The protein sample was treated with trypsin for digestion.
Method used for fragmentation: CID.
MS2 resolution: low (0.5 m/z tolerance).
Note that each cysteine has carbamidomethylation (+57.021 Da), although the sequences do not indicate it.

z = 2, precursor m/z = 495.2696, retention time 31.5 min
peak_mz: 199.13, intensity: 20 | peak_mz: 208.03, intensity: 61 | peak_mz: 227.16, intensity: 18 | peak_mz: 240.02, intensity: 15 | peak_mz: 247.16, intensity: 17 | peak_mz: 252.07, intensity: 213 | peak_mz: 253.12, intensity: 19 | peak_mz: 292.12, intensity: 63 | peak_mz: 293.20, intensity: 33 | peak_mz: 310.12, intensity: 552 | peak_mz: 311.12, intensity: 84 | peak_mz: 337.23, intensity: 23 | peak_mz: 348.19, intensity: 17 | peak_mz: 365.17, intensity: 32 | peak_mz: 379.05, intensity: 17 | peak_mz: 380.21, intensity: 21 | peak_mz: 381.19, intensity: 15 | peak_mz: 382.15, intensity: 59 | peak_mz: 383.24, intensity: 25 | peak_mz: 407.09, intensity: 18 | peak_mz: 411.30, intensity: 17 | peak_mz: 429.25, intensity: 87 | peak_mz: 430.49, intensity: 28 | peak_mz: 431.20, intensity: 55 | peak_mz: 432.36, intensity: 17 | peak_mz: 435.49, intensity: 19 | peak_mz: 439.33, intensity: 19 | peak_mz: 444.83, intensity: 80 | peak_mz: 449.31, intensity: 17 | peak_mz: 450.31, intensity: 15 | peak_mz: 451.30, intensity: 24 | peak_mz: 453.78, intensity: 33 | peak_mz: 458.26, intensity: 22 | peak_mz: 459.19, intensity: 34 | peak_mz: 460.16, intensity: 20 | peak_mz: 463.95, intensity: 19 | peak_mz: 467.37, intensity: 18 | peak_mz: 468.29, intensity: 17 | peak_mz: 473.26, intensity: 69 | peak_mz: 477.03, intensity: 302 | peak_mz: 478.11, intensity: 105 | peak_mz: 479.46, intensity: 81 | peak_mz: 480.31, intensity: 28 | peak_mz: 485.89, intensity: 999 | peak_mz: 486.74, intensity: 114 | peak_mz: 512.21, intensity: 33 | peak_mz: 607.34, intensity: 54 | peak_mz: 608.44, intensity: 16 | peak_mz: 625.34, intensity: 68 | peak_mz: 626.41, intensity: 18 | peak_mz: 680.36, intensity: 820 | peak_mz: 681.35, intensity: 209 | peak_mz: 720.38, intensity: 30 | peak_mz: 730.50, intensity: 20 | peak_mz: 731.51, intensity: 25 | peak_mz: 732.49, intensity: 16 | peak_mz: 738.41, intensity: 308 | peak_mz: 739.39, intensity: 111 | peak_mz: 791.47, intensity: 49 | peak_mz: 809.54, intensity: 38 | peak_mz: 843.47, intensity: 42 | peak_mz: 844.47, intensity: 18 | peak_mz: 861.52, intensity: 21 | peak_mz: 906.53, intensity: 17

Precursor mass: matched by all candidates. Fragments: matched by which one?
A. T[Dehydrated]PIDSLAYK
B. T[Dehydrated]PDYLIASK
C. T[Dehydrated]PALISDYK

C

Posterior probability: 85%
Annotated peaks: 252.07 [b3], 292.12 [y2-H2O], 310.12 [y2], 337.23 [a4], 365.17 [b4], 453.78 [y8^2], 485.89 [precursor-H2O^2], 512.21 [y4], 607.34 [y5-H2O], 608.44 [y5-H2O+i], 625.34 [y5], 626.41 [y5+i], 680.36 [b7], 681.35 [b7+i], 720.38 [y6-H2O], 738.41 [y6], 739.39 [y6+i], 791.47 [y7-H2O], 809.54 [y7], 843.47 [b8], 844.47 [b8+i]